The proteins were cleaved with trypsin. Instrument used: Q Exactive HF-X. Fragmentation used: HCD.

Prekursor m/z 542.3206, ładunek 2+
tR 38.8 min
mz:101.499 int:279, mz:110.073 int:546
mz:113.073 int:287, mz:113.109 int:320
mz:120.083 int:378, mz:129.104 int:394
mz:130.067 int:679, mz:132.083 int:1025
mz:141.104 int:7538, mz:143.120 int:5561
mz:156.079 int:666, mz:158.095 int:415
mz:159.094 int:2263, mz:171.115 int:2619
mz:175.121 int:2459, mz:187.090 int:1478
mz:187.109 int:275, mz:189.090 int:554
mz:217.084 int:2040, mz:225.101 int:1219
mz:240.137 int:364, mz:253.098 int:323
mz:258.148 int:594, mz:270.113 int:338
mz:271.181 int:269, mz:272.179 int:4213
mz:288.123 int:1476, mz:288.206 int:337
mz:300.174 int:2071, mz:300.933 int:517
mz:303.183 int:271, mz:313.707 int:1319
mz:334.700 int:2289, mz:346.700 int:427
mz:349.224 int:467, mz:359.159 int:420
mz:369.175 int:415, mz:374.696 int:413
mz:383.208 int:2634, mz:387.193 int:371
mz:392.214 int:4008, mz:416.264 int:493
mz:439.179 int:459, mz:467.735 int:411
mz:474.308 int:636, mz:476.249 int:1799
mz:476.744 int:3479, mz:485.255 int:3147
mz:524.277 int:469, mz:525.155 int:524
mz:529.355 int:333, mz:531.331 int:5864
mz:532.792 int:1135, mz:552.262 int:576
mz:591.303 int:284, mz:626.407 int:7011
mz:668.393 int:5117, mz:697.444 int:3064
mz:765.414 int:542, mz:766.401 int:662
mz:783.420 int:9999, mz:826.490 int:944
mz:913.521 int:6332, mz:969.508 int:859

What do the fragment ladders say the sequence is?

The precursor sits at m/z 542.3206 with charge 2+, so the neutral mass is 1082.627 Da.

y series, reading in from the C-terminus, initial value water plus a proton (19.018):
y1 175.121: +156.103 = R
y2 303.183: +128.062 = Q
y3 416.264: +113.081 = L/I
y4 529.355: +113.091 = L/I
y5 626.407: +97.052 = P
y6 697.444: +71.037 = A
y7 826.490: +129.046 = E
y8 913.521: +87.031 = S
Remainder from the last y ion to MH+: 170.11 = tentatively A + V, or G + L/I, order unknown

The b series is read from the N-terminus and starts from a proton (1.007):
b2 171.115: +170.108 = tentatively A + V, or G + L/I, order unknown
b3 258.148: +87.033 = S
b4 387.193: +129.045 = E

Sequence with mass gaps: [170.108 Da]SEAPLLQR. I and L are not distinguished.

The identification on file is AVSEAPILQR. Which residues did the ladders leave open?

170.108: AV, 170.106 by calculation
Its calculated mass is 1082.608 Da, and the precursor gives 1082.627.

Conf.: confident, 99%
Fragment assignments:
y_1+: 175.121
y_2+: 303.183
y_3+: 416.264
y_4+: 529.355
y_5+: 626.407
y_5++: 313.707
y_6+: 697.444
y_6++: 349.224
y_7+: 826.490
y_8+: 913.521
b_2+: 171.115
b_3+: 258.148
b_4+: 387.193
y_1-NH3+: 158.095
b_3-H2O+: 240.137
a_2+: 143.120
int. SEA-H2O: 270.113
int. SEA: 288.123